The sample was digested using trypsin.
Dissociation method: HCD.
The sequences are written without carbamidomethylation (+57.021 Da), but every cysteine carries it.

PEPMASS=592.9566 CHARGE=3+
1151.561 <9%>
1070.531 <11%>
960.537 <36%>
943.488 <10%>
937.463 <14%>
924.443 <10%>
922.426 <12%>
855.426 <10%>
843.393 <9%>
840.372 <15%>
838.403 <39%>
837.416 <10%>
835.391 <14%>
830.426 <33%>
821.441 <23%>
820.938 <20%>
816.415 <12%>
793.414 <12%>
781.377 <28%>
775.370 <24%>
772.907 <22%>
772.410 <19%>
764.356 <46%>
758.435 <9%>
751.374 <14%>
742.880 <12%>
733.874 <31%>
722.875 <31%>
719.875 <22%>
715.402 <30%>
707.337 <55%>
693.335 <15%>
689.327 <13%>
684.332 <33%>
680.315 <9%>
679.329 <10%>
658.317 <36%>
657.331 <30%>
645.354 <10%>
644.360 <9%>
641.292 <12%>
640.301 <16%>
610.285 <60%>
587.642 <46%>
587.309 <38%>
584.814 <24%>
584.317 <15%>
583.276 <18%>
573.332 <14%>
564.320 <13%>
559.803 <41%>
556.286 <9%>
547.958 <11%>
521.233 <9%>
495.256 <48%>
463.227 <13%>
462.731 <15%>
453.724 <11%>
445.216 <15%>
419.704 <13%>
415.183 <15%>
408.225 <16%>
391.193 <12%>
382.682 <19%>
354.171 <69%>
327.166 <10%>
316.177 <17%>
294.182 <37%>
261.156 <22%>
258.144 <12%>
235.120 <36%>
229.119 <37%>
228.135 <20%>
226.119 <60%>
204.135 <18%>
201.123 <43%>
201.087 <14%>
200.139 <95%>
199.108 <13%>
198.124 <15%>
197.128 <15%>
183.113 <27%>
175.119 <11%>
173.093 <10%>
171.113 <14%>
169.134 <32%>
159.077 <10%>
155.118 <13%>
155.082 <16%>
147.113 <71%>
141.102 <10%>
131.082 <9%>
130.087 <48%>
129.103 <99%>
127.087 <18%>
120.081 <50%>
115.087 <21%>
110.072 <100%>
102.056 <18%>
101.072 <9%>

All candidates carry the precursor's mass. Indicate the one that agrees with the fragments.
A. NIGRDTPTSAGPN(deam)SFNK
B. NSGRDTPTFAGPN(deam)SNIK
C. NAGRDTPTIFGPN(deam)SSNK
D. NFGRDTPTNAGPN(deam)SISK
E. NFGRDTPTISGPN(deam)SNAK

NIGRDTPTSAGPN(deam)SFNK, option A.

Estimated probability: 0.99
Ions assigned: y1 (147.113), y2 (261.156), y2++ (131.082), y3 (408.225), y4 (495.256), y5 (610.285), y6 (707.337), y6++ (354.171), y7 (764.356), y7++ (382.682), y8 (835.391), y9 (922.426), y15++ (775.370), b2 (228.135), b5 (556.286), b6 (657.331), b8 (855.426), b11 (1070.531), y1-H2O (129.103), y1-NH3 (130.087), y3-NH3 (391.193), y6-H2O (689.327), b6-NH3 (640.301), b8-H2O (837.416), b8-NH3 (838.403), b8-NH3++ (419.704), b9-H2O (924.443), b9-H2O++ (462.731), b9-NH3++ (463.227), a2 (200.139), internal AGP (226.119), internal DTPT (415.183), imm(F) (120.081)